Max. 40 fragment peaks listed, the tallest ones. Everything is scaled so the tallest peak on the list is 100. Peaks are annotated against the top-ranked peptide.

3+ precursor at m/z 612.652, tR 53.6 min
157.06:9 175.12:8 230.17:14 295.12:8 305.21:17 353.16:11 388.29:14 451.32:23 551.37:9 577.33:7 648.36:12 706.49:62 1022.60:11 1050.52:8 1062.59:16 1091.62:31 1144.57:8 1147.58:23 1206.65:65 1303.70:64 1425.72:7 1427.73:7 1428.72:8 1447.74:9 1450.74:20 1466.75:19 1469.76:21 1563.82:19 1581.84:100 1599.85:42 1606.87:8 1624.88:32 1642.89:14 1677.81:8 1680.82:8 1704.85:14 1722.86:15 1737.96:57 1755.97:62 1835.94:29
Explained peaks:
1447.74	b6
1704.85	b9 +AGE
1606.87	b9-H3PO4
1835.94	precursor
305.21	whole tag
Shortlist:
1. (tmtpro)-RS(ph)EEK(tmtpro)EAGEI, probability 0.60
Neutral mass: 1834.934 Da

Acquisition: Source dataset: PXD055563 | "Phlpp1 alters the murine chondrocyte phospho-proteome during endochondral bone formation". Species of origin: Mus musculus. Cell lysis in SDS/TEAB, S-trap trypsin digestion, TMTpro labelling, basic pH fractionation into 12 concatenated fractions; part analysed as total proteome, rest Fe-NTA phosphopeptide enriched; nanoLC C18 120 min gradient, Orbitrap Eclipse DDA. Recorded for this sample: material: chondrocytes; extract: phosphopeptide enriched (Fe-NTA); fraction: 10. The proteins were cleaved with trypsin.